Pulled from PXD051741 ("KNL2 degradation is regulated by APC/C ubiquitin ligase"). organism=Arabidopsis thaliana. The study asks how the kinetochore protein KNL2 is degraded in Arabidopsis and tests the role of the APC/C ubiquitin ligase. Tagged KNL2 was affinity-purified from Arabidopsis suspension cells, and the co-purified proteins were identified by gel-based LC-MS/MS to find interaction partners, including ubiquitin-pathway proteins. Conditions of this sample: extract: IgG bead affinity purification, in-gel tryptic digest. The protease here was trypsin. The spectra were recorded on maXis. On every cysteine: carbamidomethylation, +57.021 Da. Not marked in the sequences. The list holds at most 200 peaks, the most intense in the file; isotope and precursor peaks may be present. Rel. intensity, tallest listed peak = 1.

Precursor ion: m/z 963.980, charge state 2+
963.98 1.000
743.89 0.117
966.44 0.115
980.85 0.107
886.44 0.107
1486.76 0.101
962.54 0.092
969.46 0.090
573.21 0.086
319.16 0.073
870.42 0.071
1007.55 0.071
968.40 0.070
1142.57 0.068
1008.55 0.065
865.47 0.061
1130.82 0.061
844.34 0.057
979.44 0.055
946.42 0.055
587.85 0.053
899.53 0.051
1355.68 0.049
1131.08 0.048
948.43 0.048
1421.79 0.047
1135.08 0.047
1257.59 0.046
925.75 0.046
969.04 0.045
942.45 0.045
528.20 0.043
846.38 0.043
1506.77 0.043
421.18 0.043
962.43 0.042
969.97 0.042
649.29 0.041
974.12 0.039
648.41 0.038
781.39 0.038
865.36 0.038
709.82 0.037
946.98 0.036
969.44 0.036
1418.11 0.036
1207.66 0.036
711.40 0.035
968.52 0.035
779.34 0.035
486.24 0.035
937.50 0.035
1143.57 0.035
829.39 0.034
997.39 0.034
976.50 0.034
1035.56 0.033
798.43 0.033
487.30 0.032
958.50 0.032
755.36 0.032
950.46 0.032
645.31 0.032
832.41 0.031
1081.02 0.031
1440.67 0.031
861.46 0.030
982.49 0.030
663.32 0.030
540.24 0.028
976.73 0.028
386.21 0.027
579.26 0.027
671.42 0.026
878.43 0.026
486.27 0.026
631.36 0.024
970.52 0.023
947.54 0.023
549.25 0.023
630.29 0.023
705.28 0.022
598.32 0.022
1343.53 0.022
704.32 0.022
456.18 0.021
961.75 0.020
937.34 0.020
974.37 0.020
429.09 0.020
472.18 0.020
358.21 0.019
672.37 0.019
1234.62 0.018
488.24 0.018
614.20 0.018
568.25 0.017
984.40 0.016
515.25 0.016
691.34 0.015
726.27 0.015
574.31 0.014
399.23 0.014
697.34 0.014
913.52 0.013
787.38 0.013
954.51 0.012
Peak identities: 963.98 (precursor++); 899.53 (y8); 1506.77 (y13); 421.18 (b4); 649.29 (b6); 865.36 (b8); 487.30 (y4); 1440.67 (b13); 671.42 (y6); 878.43 (y15-NH3++); 399.23 (y3-NH3)
Putative IDs: {"GPHEDLESYLDAIAQLR": "probable"}
Molecular formula: C84H131N23O29
Calculated monoisotopic mass: 1925.9483 Da
Share of listed intensity explained: 26%
Backbone bonds with an ion: 6 of 16
Precursor neutral mass: 1925.945 Da
Order not shown by the fragments: G1-E4, D5-L6, E7-S8, L10-D11, A12-I13, A14-R17